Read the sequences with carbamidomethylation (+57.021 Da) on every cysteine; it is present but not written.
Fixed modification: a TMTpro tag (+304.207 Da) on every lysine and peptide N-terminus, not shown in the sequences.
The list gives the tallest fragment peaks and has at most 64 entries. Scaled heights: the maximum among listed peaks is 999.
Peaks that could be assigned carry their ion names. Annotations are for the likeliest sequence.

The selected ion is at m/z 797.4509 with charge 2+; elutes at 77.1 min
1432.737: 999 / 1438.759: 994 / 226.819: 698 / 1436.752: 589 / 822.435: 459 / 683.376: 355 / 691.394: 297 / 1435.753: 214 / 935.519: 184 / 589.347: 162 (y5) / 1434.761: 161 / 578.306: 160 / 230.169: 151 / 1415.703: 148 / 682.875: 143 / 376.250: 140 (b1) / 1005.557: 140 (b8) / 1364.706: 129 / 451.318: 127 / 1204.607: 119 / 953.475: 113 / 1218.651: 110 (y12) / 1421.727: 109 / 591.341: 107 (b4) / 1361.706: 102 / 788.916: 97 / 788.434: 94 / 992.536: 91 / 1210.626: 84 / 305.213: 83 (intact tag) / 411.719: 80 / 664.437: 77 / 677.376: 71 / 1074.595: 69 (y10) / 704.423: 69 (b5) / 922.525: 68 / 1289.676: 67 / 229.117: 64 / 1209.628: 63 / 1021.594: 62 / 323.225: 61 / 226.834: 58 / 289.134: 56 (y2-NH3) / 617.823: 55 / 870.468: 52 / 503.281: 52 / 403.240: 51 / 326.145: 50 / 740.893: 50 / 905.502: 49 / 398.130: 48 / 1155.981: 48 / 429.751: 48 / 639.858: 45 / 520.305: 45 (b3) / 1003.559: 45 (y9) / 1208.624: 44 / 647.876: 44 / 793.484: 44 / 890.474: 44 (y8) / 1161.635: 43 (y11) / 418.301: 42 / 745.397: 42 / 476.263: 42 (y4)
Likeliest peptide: AGSALTAEIGLMR
Reliability: 0.90
Alternative assignments: none close
Theoretical neutral mass: 1592.8881 Da
Precursor error: -0.5 ppm
Backbone bonds with an ion: 7 of 12
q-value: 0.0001
Observed mass: 1592.887 Da
Residues whose order the peaks leave open: T6-E8, G10-R13

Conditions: The protease here was trypsin. Analysis was carried out on Orbitrap Fusion Lumos.